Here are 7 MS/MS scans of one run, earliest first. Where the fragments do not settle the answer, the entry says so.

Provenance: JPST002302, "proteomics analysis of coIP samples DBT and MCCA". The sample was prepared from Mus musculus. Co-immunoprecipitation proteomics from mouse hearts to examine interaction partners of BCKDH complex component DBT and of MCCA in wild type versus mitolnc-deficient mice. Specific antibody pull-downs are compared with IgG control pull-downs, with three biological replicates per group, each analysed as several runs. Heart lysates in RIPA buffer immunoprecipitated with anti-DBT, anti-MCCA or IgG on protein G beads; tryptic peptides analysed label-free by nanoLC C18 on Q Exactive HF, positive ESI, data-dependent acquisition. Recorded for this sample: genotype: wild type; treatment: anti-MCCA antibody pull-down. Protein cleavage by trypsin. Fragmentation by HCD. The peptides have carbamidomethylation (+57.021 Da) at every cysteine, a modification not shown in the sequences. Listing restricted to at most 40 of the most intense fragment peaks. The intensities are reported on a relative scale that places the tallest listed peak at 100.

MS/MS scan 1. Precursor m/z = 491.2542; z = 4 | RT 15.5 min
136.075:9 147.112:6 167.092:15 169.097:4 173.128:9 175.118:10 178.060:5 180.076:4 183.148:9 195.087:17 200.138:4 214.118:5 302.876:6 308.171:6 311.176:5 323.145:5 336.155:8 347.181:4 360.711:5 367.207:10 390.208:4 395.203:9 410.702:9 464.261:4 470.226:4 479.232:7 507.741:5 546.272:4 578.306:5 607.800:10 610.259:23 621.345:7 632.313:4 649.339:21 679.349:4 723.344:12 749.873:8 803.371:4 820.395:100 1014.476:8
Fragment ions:
internal HG-CO 167.092
y_1 175.118
internal HG 195.087
b_2 214.118
internal IHG 308.171
internal HGGA 323.145
y_4 390.208
internal SLGH 395.203
y_8 2+ 410.702
b_4 464.261
y_9-H2O 2+ 470.226
y_9 2+ 479.232
y_10 2+ 507.741
b_6 578.306
y_12 2+ 607.800
y_6 610.259
a_7 621.345
b_7-NH3 632.313
b_7 649.339
y_7 723.344
y_16 2+ 749.873
y_8-NH3 803.371
y_8 820.395
y_10 1014.476
ID: VNIHGGAVSLGHPIGM[+31.9898]SGAR, very likely, 90%
PTMs: dioxidation on M16
Precursor mass error: -1.2 ppm
Share of listed intensity explained: 76%
Stretches of unproven order: V1-N2, I3-H4, S9-L10, G15-M16, S17-A19

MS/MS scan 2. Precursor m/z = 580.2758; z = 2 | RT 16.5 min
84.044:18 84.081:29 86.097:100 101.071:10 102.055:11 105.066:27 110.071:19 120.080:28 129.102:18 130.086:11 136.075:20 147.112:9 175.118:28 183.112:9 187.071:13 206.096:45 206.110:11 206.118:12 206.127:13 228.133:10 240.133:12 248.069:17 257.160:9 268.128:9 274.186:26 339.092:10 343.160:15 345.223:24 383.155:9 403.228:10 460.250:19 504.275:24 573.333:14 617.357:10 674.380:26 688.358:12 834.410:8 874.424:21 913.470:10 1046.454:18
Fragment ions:
imm E-H2O 84.044
imm L/I 86.097
imm E 102.055
y_1 175.118
y_2-NH3 257.160
y_2 274.186
y_3 403.228
y_4 504.275
y_5 617.357
y_6 674.380
y_7 834.410
y_9 1046.454
ID: LDD[-18.0106]CGLTEVR, toss-up, 45%; else LD[-18.0106]DCGLTEVR, toss-up, 45%

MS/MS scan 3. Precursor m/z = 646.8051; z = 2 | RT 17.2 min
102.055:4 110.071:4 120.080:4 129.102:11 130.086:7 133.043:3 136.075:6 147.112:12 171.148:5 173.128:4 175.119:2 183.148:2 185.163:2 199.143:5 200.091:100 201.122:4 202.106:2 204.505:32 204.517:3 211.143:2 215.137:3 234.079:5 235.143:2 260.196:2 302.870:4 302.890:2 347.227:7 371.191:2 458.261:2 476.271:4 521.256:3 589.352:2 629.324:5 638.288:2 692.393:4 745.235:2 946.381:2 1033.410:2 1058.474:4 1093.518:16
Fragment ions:
imm E 102.055
y_1-H2O 129.102
y_1-NH3 130.086
y_1 147.112
y_2 260.196
y_3 347.227
y_4-H2O 458.261
y_4 476.271
parent-NH3 2+ 638.288
b_8 946.381
b_9 1033.410
ID: [+26.0157]-SDLEAQM[+15.9949]ESLK, long shot, 35%

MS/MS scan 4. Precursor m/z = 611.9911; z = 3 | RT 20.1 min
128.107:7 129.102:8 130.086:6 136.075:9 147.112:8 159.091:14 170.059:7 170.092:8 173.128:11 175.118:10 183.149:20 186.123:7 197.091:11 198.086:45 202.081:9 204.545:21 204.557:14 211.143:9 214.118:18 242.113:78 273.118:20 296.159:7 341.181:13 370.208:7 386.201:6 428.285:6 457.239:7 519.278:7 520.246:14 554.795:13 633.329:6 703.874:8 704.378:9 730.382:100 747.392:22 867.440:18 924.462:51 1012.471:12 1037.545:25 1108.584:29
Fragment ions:
y_1 175.118
internal PL-CO 183.149
internal SGG 202.081
internal PL 211.143
a_2 214.118
b_2 242.113
internal SGGA 273.118
b_3 341.181
y_11 2+ 519.278
y_6 520.246
y_12 2+ 554.795
y_7 633.329
y_16 2+ 703.874
y_16 2+ isotope 704.378
y_8 730.382
y_17 2+ 747.392
y_9 867.440
y_10 924.462
y_11 1037.545
y_12 1108.584
ID: [+26.0157]-TNVSGGAIALGHPLGGSGSR, very likely, 85%
PTMs: an acetaldehyde adduct on the N-terminus
Precursor mass error: +1.2 ppm
Share of listed intensity explained: 68%
Stretches of unproven order: T1-N2, G5-I8, G15-S19

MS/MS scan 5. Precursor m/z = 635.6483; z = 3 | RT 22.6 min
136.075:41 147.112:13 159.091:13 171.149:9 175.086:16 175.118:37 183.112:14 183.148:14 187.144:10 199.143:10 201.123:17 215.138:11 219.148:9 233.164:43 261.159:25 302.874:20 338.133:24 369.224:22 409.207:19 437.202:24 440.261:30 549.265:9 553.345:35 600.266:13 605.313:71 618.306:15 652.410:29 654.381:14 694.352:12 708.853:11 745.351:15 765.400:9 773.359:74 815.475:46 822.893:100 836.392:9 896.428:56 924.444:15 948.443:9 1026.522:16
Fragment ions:
imm Y 136.075
y_1 175.118
a_2 233.164
b_2 261.159
y_5 694.352
y_13 2+ 773.359
y_14 2+ 822.893
y_15 2+ 896.428
y_7 924.444
ID: IFVGGIKEDTEEYNLR plus a sodium ion in place of a proton (+21.982 Da), site not determined, toss-up, 40%

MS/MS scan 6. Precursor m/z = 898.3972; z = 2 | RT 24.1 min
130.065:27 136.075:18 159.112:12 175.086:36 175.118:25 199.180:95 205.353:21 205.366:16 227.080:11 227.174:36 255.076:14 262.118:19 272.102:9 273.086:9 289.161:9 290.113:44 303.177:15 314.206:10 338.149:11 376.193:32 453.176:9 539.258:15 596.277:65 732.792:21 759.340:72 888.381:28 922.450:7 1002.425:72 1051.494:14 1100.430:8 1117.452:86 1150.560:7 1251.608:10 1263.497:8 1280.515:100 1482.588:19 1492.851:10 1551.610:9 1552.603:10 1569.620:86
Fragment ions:
imm Y 136.075
y_1 175.118
a_2 199.180
b_2 227.174
internal SW[+15.9949]-CO 262.118
internal SW[+15.9949]-H2O 272.102
y_2 289.161
internal SW[+15.9949] 290.113
b_3 314.206
y_3 376.193
internal SW[+15.9949]Y 453.176
y_4 539.258
y_5 596.277
y_11-H2O 2+ 732.792
y_6 759.340
y_7 888.381
y_8 1002.425
y_9-NH3 1100.430
y_9 1117.452
y_10-NH3 1263.497
y_10 1280.515
y_11 1482.588
y_12-H2O 1551.610
y_12-NH3 1552.603
y_12 1569.620
ID: LISW[+15.9949]YDNEYGYSNR, very likely, 90%
PTMs: oxidation on W4
Precursor mass error: -2.8 ppm
Share of listed intensity explained: 80%
Stretches of unproven order: none

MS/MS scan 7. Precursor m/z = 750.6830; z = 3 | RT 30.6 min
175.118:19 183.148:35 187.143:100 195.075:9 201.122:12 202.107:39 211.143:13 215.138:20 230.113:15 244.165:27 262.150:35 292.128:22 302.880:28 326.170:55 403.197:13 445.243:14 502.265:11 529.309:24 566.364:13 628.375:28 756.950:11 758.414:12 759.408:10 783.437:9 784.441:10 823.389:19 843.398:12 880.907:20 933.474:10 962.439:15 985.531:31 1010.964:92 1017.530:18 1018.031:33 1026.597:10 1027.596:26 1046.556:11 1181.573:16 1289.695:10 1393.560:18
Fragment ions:
y_1 175.118
b_2 230.113
y_2 262.150
y_5 529.309
y_6 628.375
y_14 2+ 823.389
y_15 2+ 880.907
y_16 2+ 962.439
y_17 2+ 1010.964
ID: TQPYDVYDQVEFDVPIGSR plus a sodium ion in place of a proton (+21.982 Da), site not determined, toss-up, 40%